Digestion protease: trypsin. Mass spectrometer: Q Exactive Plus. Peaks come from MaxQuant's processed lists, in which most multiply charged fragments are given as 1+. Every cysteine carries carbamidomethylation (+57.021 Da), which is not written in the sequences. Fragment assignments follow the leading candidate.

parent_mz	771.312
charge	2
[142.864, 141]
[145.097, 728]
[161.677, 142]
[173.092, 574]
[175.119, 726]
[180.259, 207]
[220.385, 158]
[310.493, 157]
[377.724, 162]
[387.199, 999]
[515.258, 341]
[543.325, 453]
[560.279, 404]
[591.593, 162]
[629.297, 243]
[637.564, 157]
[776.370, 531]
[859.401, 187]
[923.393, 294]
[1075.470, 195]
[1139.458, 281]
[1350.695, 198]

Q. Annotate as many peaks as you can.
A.
y1 +R: 175.119
y3 +PD: 387.199
y5 +GA: 515.258
y6 +N: 629.297
y7 +F: 776.370
b2 +TA: 173.092
y8-CH4SO: 859.401
a2: 145.097

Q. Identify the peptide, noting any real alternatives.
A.
#1 TADDTDM(+15.99)FNGAPDR (prob. 99%)

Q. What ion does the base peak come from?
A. The annotation at m/z 387.199 is y3, which stands for the last 3 residues (PDR), charge 1+.

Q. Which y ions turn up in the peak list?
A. y1, y3, y5, y6 and y7.

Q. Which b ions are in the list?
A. b2.